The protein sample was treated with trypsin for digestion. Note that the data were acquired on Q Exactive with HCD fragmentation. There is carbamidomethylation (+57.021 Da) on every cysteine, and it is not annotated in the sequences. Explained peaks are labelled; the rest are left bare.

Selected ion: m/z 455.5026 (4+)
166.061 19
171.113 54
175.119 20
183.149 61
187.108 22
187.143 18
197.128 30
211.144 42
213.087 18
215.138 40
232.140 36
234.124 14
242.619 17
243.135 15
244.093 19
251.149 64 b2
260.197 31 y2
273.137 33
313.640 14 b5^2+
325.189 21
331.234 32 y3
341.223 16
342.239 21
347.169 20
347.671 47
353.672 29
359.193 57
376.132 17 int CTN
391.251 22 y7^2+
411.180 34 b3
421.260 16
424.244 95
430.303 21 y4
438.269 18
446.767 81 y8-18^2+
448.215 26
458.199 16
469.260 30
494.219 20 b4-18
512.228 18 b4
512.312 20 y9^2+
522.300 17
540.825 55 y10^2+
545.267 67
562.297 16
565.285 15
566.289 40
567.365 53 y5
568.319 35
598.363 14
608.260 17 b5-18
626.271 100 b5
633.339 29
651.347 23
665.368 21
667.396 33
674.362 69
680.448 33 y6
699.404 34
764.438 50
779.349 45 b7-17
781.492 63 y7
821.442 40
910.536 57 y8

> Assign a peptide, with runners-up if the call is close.
IHCTNLGLETLHVAIK
How sure: high
Not ruled out: none

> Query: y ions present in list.
y2, y3, y4, y5, y6, y7, y8, y9 and y10.